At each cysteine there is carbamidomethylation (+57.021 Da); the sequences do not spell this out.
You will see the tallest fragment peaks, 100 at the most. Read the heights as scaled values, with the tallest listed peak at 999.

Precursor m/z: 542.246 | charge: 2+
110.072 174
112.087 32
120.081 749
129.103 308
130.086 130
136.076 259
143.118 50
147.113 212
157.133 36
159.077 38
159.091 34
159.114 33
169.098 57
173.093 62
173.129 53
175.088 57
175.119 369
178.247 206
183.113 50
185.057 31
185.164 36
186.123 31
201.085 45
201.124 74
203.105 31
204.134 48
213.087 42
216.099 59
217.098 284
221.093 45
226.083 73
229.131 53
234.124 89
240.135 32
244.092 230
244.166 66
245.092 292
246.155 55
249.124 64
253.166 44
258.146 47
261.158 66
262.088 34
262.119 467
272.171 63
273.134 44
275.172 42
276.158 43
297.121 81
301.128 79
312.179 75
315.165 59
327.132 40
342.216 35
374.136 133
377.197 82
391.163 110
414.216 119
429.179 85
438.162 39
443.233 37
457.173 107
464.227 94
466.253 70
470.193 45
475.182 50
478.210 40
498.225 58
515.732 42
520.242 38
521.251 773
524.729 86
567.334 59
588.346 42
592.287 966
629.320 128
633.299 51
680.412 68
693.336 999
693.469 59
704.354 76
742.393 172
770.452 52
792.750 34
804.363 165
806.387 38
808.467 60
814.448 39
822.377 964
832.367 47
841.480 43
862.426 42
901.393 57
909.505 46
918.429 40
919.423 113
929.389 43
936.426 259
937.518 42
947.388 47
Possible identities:
#1 FNETAGSMAR (very strong)
Elemental formula: C44H70N14O16S; Calculated mass: 1082.4815 Da; Share of listed intensity explained: 57%; Backbone bonds with an ion: 9 of 9; Measured neutral mass: 1082.477 Da; Order not fixed by the main ion series: none
Peak assignments:
693.336,y(7)+
592.287,y(6)+
822.377,y(8)+
521.251,y(5)+
120.081,F immonium
262.119,b(2)+
175.119,y(1)+
245.092,b(2)-NH3+
936.426,y(9)+
244.092,internal-NE
804.363,y(8)-H2O+
374.136,b(3)-NH3+
391.163,b(3)+
464.227,y(4)+
234.124,a(2)+
377.197,y(3)+
226.083,internal-NE-H2O
173.093,internal-TA
216.099,internal-AGS
246.155,y(2)+
229.131,y(2)-NH3+
475.182,b(4)-NH3+
112.087,R-NH3 immonium

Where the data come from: The specimen is from Moorella thermoacetica ATCC 39073. Sample conditions: strain: ATCC 39073. The sample was digested using trypsin. Instrument = Orbitrap Fusion Lumos; fragmentation = HCD.